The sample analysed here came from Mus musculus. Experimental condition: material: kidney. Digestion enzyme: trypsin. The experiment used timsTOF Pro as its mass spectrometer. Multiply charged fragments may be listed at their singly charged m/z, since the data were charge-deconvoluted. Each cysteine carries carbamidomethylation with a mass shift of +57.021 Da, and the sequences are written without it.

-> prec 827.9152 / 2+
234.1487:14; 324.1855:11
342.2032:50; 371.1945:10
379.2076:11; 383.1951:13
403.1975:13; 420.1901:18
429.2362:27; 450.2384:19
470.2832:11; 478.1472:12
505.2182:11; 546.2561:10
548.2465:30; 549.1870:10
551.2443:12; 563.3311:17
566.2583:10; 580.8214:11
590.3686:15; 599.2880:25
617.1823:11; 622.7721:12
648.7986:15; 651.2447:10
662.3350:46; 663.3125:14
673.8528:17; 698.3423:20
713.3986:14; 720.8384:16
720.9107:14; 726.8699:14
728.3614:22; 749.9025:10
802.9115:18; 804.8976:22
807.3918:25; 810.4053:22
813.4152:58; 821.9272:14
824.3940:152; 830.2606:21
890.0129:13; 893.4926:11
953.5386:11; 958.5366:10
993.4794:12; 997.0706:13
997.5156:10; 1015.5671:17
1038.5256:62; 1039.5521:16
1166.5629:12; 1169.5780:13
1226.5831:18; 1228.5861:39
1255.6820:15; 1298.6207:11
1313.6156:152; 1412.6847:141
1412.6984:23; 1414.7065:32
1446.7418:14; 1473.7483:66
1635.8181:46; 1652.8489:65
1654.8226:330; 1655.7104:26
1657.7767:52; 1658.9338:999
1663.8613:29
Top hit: EIVSGMK[hydroxyisobutyryl]YIQHTY
Probability correct: 0.90
Could also be: none
Formula: C75H115N17O23S | Calculated monoisotopic mass: 1653.8072 Da | Explained intensity: 38% | Cleavages seen: 9 of 12 | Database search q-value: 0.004 | Protein match: Rho GDP-dissociation inhibitor 1 (Arhgdia, Q99PT1) | Taxon: Mus musculus | Peptide ends: one end was not made by the enzyme
Identified fragments: 324.1855 b3-H2O; 342.2032 b3; 379.2076 int. IQH; 420.1901 y3; 429.2362 b4; 548.2465 y4; 599.2880 b6-H2O; 648.7986 y10-NH3(2+); 698.3423 y11-NH3(2+); 728.3614 b12-H2O(2+); 813.4152 b7-H2O; 824.3940 y6; 1038.5256 y7; 1169.5780 y8; 1226.5831 y9; 1313.6156 y10; 1412.6847 y11; 1473.7483 b12; 1654.8226 p